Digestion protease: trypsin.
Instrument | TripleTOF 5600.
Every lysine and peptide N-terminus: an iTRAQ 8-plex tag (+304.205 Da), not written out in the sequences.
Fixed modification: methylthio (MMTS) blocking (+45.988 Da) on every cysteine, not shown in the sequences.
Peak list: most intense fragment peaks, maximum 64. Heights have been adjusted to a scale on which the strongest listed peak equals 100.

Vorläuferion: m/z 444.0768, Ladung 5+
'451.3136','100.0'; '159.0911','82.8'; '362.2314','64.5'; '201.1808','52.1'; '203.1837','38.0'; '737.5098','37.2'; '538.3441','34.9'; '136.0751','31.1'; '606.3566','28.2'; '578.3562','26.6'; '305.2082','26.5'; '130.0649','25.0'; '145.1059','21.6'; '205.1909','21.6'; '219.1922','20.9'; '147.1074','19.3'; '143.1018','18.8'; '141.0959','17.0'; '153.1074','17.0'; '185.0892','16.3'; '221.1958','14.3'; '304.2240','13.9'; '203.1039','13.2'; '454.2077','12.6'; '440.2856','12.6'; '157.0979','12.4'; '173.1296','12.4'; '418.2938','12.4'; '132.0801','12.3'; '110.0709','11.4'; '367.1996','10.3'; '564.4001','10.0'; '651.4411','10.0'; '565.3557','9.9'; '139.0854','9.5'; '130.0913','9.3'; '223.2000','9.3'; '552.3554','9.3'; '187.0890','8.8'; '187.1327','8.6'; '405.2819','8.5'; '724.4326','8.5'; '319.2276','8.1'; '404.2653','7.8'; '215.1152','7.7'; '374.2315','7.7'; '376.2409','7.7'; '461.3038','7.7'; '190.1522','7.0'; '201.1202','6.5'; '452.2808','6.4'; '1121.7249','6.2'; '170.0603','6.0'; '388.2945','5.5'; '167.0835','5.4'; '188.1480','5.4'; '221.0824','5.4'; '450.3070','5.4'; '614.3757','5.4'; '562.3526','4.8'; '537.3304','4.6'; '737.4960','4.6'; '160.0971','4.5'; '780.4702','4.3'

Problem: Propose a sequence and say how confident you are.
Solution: KPSISITTESLK
Confidence: 99%

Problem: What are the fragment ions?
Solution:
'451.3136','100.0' y1; '159.0911','82.8' unassigned; '362.2314','64.5' unassigned; '201.1808','52.1' unassigned; '203.1837','38.0' unassigned; '737.5098','37.2' b1; '538.3441','34.9' unassigned; '136.0751','31.1' unassigned; '606.3566','28.2' unassigned; '578.3562','26.6' unassigned; '305.2082','26.5' unassigned; '130.0649','25.0' unassigned; '145.1059','21.6' unassigned; '205.1909','21.6' unassigned; '219.1922','20.9' unassigned; '147.1074','19.3' unassigned; '143.1018','18.8' unassigned; '141.0959','17.0' unassigned; '153.1074','17.0' unassigned; '185.0892','16.3' unassigned; '221.1958','14.3' unassigned; '304.2240','13.9' unassigned; '203.1039','13.2' unassigned; '454.2077','12.6' unassigned; '440.2856','12.6' unassigned; '157.0979','12.4' unassigned; '173.1296','12.4' unassigned; '418.2938','12.4' unassigned; '132.0801','12.3' unassigned; '110.0709','11.4' unassigned; '367.1996','10.3' unassigned; '564.4001','10.0' y2; '651.4411','10.0' y3; '565.3557','9.9' unassigned; '139.0854','9.5' unassigned; '130.0913','9.3' unassigned; '223.2000','9.3' unassigned; '552.3554','9.3' b5-H2O²⁺; '187.0890','8.8' unassigned; '187.1327','8.6' unassigned; '405.2819','8.5' unassigned; '724.4326','8.5' unassigned; '319.2276','8.1' unassigned; '404.2653','7.8' unassigned; '215.1152','7.7' unassigned; '374.2315','7.7' unassigned; '376.2409','7.7' unassigned; '461.3038','7.7' b3²⁺; '190.1522','7.0' unassigned; '201.1202','6.5' unassigned; '452.2808','6.4' unassigned; '1121.7249','6.2' b5; '170.0603','6.0' unassigned; '388.2945','5.5' unassigned; '167.0835','5.4' unassigned; '188.1480','5.4' unassigned; '221.0824','5.4' unassigned; '450.3070','5.4' unassigned; '614.3757','5.4' unassigned; '562.3526','4.8' unassigned; '537.3304','4.6' unassigned; '737.4960','4.6' unassigned; '160.0971','4.5' unassigned; '780.4702','4.3' y4

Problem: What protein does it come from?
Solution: Apoptotic chromatin condensation inducer in the nucleus (ACIN1, Q9UKV3), residues 861 to 872.

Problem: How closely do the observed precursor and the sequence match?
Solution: Calc. m/z 444.0784, error -3.6 ppm.